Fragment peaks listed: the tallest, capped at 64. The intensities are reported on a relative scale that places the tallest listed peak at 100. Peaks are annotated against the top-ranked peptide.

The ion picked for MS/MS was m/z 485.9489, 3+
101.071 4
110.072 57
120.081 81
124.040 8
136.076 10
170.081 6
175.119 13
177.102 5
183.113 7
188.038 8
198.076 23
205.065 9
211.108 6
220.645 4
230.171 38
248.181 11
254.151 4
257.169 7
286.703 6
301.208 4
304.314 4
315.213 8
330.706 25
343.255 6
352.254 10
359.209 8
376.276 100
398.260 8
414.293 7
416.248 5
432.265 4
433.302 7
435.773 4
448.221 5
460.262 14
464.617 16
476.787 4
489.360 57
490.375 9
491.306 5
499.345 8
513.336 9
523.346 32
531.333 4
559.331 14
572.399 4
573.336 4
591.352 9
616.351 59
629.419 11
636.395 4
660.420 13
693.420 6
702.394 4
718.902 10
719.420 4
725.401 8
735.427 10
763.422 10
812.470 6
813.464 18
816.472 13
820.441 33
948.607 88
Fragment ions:
376.276  y1
489.360  y2
636.395  y3
693.420  y4
359.209  b1
460.262  b2
559.331  b3
616.351  b4
763.422  b5
820.441  b6
572.399  y3-CH4SO
629.419  y4-CH4SO
432.265  a2
531.333  a3
735.427  a5
464.617  prec-CH4SO+++
120.081  imm(F)
230.171  intact tag
Best candidate: (tmt)-ETVGFGM(ox)LK(tmt)
Match confidence: 0.99
Could also be: none found
Error: +2.7 ppm
Explained intensity: 47%
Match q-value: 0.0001
Protein match: Late endosomal/lysosomal adaptor, MAPK and MTOR activator 2 (Lamtor2, A0A1B0GWT7)
Species: Rattus norvegicus
Neutral mass: 1454.825 Da
Residues whose order the peaks leave open: none

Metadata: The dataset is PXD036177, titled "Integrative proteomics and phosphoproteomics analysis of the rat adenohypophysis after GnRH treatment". Sampled organism(s): Rattus norvegicus. Experimental condition: material: adenohypophysis; multiplexed conditions: negative control and GnRH (gonadorelin) treated. Proteins were proteolysed with trypsin. Fragmentation: HCD; instrument: Q Exactive HF.